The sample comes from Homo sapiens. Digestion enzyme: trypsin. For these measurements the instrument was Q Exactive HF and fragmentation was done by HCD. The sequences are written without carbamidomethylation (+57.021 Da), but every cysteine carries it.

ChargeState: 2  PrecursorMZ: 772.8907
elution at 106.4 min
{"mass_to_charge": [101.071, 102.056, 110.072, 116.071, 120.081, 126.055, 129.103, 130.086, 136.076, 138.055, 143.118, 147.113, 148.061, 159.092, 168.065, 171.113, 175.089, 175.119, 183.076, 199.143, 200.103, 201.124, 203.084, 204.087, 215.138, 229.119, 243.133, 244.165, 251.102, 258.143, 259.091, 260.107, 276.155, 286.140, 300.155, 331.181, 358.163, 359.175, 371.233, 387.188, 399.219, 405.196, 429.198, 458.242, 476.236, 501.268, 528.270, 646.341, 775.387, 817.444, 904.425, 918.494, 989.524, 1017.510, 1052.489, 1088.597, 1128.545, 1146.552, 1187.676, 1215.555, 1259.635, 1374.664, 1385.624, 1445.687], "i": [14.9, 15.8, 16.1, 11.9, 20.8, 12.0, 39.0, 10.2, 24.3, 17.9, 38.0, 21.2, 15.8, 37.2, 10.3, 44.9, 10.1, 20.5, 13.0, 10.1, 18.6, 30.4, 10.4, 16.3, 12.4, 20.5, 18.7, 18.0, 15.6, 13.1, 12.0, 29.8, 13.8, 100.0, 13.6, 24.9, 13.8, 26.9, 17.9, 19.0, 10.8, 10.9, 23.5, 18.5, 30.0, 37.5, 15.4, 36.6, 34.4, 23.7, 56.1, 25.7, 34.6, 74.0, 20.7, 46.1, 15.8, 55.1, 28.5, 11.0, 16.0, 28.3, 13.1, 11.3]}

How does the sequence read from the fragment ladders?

The neutral mass is 1543.767 Da for the 2+ precursor at m/z 772.8907.

Stepping through the y ions from the C-terminus, beginning from water plus a proton (19.018):
y1 147.113: +128.095 = K
y2 276.155: +129.042 = E
y3 405.196: +129.041 = E
y4 476.236: +71.040 = A
y6 646.341: +170.105 = a gap that could be A + V, or G + L/I
y7 775.387: +129.046 = E
y8 904.425: +129.038 = E
y9 1017.510: +113.085 = L/I
y10 1146.552: +129.042 = E
y11 1259.635: +113.083 = L/I
y12 1374.664: +115.029 = D
y13 1445.687: +71.023 = A
From the last y ion to the intact peptide (MH+): 99.09 = V

The b-ion series, read from the N-terminus, with a start of 1.007 (one proton):
b2 171.113: +170.106 = a gap that could be A + V, or G + L/I
b3 286.140: +115.027 = D
b4 399.219: +113.079 = L/I
b5 528.270: +129.051 = E

These singly charged ions give only part of the sequence: VADLELEE(170.105 Da)AEEK. Mass does not tell L from I, so L stands for either.

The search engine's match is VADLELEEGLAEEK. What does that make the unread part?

170.105 Da is GL, whose residues add up to 170.106.
Whole peptide: calculated 1543.762 Da, measured 1543.767.

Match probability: 99%
Matched peaks:
286.14 b3
1017.51 y9
904.43 y8
1146.55 y10
171.11 b2
129.10 y1-H2O
143.12 a2
646.34 y6
775.39 y7
201.12 internal-DL-CO
476.24 y4
1374.66 y12
429.20 internal-ADLE
147.11 y1
229.12 internal-DL
387.19 y3-H2O
243.13 internal-LE
1259.64 y11
1128.55 y10-H2O
102.06 imm E
528.27 b5
276.16 y2
358.16 internal-DLE
300.16 internal-ADL
258.14 a3
215.14 internal-LE-CO
259.09 internal-EE
1445.69 y13
405.20 y3
399.22 b4
130.09 y1-NH3
Further peaks fit a co-eluting peptide: AMGVVVATGVNTEIGK (2+, m/z 773.42): b2 203.08, b3 260.11, b4 359.18, b5 458.24, y8 817.44, y9 918.49, y10 989.52, y11 1088.60